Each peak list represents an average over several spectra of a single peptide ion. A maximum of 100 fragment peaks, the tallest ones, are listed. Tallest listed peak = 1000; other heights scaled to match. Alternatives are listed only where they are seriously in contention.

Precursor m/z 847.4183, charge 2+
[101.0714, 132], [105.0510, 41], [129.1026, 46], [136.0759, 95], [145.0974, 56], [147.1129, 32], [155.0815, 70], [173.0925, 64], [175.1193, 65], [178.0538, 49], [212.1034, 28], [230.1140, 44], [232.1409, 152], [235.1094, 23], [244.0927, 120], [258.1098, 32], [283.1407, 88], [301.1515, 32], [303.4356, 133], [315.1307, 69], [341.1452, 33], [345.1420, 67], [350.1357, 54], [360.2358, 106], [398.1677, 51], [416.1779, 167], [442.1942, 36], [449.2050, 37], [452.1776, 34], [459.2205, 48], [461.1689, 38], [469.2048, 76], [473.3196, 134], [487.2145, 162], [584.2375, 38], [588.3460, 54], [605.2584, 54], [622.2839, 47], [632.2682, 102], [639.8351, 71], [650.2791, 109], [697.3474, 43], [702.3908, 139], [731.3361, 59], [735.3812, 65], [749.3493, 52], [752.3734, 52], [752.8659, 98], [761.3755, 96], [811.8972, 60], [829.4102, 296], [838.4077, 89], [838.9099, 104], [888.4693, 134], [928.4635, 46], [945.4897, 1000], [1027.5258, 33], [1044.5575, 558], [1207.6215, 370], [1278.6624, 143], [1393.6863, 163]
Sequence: ATQDAYVGWNDIKGR (confidence 0.99)
Modifications: none
Elemental formula: C74H112N22O24
Share of listed intensity explained: 86%
Bonds covered: 14 of 14
Fragment matches: 101.0714 [imm Q]; 136.0759 [imm Y]; 145.0974 [a2]; 155.0815 [b2-H2O]; 173.0925 [b2]; 175.1193 [y1]; 212.1034 [internal TQ-H2O]; 230.1140 [internal TQ]; 232.1409 [y2]; 235.1094 [internal AY]; 244.0927 [internal QD]; 283.1407 [b3-H2O]; 301.1515 [b3]; 315.1307 [internal QDA]; 345.1420 [internal TQD]; 350.1357 [internal DAY]; 360.2358 [y3]; 398.1677 [b4-H2O]; 416.1779 [b4]; 449.2050 [internal DAYV]; 459.2205 [a5]; 469.2048 [b5-H2O]; 473.3196 [y4]; 487.2145 [b5]; 588.3460 [y5]; 622.2839 [a6]; 632.2682 [b6-H2O]; 639.8351 [y11^2]; 650.2791 [b6]; 697.3474 [y12^2]; 702.3908 [y6]; 731.3361 [b7-H2O]; 749.3493 [b7]; 752.3734 [y13-H2O^2]; 752.8659 [y13-NH3^2]; 761.3755 [y13^2]; 811.8972 [y14^2]; 838.4077 [p-H2O^2]; 838.9099 [p-NH3^2]; 888.4693 [y7]; 928.4635 [y8-NH3]; 945.4897 [y8]; 1027.5258 [y9-NH3]; 1044.5575 [y9]; 1207.6215 [y10]; 1278.6624 [y11]; 1393.6863 [y12]

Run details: This one is from Escherichia coli. Fragmentation | HCD.